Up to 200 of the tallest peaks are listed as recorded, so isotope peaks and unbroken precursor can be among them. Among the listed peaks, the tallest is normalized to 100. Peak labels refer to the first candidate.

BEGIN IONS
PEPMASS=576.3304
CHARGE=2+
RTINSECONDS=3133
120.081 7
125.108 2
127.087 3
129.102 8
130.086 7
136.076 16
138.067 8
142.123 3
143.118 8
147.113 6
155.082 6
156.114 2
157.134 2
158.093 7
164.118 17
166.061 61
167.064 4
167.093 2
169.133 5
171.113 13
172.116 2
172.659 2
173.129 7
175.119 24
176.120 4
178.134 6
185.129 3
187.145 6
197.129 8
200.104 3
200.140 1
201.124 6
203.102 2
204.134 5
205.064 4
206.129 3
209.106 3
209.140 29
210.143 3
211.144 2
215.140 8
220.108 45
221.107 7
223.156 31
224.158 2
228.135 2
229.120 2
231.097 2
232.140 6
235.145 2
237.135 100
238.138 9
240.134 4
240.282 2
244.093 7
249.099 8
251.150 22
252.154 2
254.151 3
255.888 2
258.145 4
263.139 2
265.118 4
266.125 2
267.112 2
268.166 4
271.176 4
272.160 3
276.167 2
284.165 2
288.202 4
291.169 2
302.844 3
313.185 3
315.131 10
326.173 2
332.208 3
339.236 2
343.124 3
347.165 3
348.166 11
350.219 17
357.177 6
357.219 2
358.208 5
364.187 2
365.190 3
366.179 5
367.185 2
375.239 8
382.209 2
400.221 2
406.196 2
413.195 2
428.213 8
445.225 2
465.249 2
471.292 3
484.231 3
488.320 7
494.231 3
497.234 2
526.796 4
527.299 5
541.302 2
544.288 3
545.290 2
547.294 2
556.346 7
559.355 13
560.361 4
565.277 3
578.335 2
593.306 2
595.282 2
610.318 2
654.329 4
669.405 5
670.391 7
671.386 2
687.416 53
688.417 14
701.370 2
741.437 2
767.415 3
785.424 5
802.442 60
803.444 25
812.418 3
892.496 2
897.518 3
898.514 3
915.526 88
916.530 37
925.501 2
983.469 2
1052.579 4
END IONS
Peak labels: 237.135 = b2; 915.526 = y8; 802.442 = y7; 687.416 = y6; 916.530 = y8 isotope; 223.156 = internal HL-CO; 209.140 = a2; 803.444 = y7 isotope; 175.119 = y1; 251.150 = internal HL; 350.219 = b3; 688.417 = y6 isotope; 559.355 = y5; 315.131 = internal DQA; 238.138 = b2 isotope; 428.213 = internal LDQA; 375.239 = y3; 173.129 = internal LS-CO; 158.093 = y1-NH3; 488.320 = y4; 670.391 = y6-NH3; 244.093 = internal DQ; 357.177 = internal LDQ; 201.124 = internal LS; 366.179 = internal HLD; 669.405 = y6-H2O; 785.424 = y7-NH3; 527.299 = y9^2+ isotope; 358.208 = y3-NH3; 526.796 = y9^2+; 288.202 = y2; 271.176 = y2-NH3; 560.361 = y5 isotope; 1052.579 = y9; 185.129 = internal AL; 897.518 = y8-H2O; 254.151 = internal ALS-H2O; 471.292 = y4-NH3; 272.160 = internal ALS; 313.185 = internal QAL; 332.208 = b3-H2O; 898.514 = y8-H2O isotope; 210.143 = a2 isotope; 200.104 = internal QA; 252.154 = internal HL isotope; 224.158 = internal HL-CO isotope; 229.120 = internal LD; 157.134 = internal AL-CO; 593.306 = b5; 465.249 = b4; 400.221 = internal QALS; 367.185 = internal HLD isotope
Rank 1: VHLDQALSLR
Estimated probability: 99%
Competing matches: none
Mods: none
Calculated mass: 1150.6459 Da
Mass error: +0.3 ppm
Explained intensity: 61%
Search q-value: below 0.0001
From protein: Chromosome partition protein (mukB, B4ET39)
Species: Proteus mirabilis
Precursor neutral mass: 1150.646 Da
Residues the ladder does not order: none

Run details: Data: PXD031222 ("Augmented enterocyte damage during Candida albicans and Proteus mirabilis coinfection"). Species in the dataset: Candida albicans and Proteus mirabilis HI4320. Conditions of this sample: strain: HI4320; medium: KBM cell culture medium; treatment: none (unconditioned medium); time: 5 h. Protease for the digest: trypsin. Spectra were acquired on Q Exactive HF.